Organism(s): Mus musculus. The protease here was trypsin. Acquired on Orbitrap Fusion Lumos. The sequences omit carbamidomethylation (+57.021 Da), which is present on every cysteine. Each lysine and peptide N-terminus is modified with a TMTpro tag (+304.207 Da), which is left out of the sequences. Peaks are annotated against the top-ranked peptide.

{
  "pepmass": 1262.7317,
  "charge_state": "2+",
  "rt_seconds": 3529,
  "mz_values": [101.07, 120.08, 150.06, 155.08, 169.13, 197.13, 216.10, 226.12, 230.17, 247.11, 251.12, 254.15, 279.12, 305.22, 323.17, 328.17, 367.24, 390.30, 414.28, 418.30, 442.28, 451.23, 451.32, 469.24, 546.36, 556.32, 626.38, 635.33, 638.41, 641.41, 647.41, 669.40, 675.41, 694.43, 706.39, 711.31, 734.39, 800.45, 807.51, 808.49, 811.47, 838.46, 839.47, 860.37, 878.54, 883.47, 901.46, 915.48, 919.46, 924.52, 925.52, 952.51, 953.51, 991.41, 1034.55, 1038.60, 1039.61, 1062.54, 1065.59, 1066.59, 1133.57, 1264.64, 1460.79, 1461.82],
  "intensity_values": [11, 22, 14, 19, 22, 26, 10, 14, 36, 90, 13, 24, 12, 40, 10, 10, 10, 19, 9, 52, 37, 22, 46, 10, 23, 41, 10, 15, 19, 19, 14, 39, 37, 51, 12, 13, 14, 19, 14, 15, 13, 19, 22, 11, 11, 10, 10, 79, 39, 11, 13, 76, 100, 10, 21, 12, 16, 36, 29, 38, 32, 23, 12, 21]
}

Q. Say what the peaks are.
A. 101.07 is imm. Q; 254.15 is internal PGV; 305.22 is intact tag; 367.24 is internal IPGV; 390.30 is a1; 418.30 is b1; 451.32 is y1; 546.36 is b2; 647.41 is a3; 675.41 is b3; 694.43 is y3; 807.51 is y4; 838.46 is b4; 878.54 is y5; 952.51 is b5; 1065.59 is b6; 1066.59 is b6+i

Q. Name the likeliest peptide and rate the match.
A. LQEYNIPGVIQSAIGWK - almost certain

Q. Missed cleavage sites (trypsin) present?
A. It has none.

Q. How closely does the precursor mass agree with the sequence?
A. Calc. m/z 1262.7246, error +5.6 ppm.

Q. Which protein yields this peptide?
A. Phosphatidate cytidylyltransferase 2 (Cds2, Q99L43), residues 311 to 327.

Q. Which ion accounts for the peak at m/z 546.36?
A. m/z 546.36 is due to b2, that is, the first 2 residues (LQ), charge 1+.